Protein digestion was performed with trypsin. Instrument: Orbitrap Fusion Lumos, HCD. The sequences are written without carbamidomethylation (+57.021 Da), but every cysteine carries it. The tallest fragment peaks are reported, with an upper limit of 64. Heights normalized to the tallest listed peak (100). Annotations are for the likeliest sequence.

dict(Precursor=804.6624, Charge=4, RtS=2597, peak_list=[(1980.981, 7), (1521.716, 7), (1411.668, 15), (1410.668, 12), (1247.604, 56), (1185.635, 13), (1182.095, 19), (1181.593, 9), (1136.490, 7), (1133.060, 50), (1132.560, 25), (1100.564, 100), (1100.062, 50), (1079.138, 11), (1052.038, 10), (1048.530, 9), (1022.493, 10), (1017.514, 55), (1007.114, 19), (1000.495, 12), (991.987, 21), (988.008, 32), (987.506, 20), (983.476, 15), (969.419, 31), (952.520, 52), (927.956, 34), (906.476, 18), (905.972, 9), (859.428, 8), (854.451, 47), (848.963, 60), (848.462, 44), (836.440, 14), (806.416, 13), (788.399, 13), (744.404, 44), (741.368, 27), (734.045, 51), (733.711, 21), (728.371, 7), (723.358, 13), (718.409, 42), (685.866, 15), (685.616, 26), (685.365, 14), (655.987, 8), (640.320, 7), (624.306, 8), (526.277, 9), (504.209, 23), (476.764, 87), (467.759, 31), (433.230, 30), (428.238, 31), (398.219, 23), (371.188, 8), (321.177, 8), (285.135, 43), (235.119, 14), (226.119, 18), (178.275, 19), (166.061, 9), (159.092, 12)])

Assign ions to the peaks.
226.119: int. PQ, 235.119: int. PH, 285.135: b2, 321.177: y3, 371.188: b6++, 398.219: b3, 428.238: y9++, 467.759: y10-H2O++, 476.764: y10++, 504.209: int. PQYD, 526.277: b4, 640.320: b5, 718.409: y8, 723.358: b6-H2O, 733.711: y20+++, 734.045: y20+++ isotope, 741.368: b6, 744.404: int. PVYRLD, 836.440: b7-H2O, 848.462: y16++, 848.963: y16++ isotope, 854.451: b7, 905.972: y17++, 906.476: y17++ isotope, 952.520: y10, 987.506: y18++, 988.008: y18++ isotope, 1000.495: b8-NH3, 1017.514: b8, 1100.062: y20++, 1100.564: y20++ isotope, 1132.560: b18++, 1133.060: b18++ isotope, 1181.593: y21++, 1182.095: y21++ isotope

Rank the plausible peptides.
FHLQNTLYPQYDPVYRLDPHGGGLLSSK
Conf.: confident
Other possibilities: none close